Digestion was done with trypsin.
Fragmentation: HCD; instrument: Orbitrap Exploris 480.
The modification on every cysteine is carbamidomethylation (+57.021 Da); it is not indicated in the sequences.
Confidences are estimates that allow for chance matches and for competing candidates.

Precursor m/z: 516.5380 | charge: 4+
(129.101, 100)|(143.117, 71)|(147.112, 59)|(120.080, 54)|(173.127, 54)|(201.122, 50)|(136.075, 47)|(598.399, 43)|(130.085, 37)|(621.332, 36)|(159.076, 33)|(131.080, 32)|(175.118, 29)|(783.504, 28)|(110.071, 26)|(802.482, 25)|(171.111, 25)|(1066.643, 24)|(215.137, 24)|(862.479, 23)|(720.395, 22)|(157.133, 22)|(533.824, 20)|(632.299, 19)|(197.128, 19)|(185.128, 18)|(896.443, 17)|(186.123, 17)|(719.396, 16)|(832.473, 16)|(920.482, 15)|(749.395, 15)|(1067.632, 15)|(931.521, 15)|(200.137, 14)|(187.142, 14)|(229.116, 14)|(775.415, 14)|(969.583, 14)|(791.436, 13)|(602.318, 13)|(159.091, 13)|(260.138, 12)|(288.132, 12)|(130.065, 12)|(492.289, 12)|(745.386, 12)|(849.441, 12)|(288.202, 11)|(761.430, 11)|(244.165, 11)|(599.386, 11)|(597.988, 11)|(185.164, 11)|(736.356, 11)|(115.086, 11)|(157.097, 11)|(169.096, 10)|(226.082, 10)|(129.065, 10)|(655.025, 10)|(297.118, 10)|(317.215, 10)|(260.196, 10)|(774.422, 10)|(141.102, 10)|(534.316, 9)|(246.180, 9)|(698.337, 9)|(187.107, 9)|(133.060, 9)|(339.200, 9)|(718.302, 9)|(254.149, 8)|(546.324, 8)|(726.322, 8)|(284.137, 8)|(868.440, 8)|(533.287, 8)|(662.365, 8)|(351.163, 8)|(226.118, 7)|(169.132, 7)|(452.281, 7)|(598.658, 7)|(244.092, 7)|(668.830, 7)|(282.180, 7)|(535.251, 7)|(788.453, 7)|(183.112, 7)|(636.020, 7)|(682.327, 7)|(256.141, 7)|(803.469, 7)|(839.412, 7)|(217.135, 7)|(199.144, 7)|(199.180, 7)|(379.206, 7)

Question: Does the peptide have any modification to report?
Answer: No modification to report.

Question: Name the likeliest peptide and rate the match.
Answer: TGIGRPGPCTPWGKPALGLK (firm)

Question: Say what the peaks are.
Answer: {"129.101": "y1-H2O", "147.112": "y1", "598.399": "y6", "130.085": "y1-NH3", "621.332": "b7-H2O", "159.076": "b2", "131.080": "a2", "783.504": "y8", "1066.643": "y10", "533.824": "y10 2+", "632.299": "b12-NH3 2+", "896.443": "b9", "719.396": "b8-NH3", "969.583": "y9", "159.091": "immonium W", "244.165": "a3", "597.988": "y17 3+", "317.215": "y3", "260.196": "y2", "339.200": "int PALG", "254.149": "b3-H2O", "868.440": "a9", "452.281": "int PALGL", "282.180": "int PAL"}

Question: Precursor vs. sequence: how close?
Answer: Error in ppm: +4.0 (calculated m/z 516.5359).

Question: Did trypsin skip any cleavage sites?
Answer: Zero.

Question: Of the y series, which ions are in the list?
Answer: y1, y2, y3, y6, y8, y9, y10 and y17.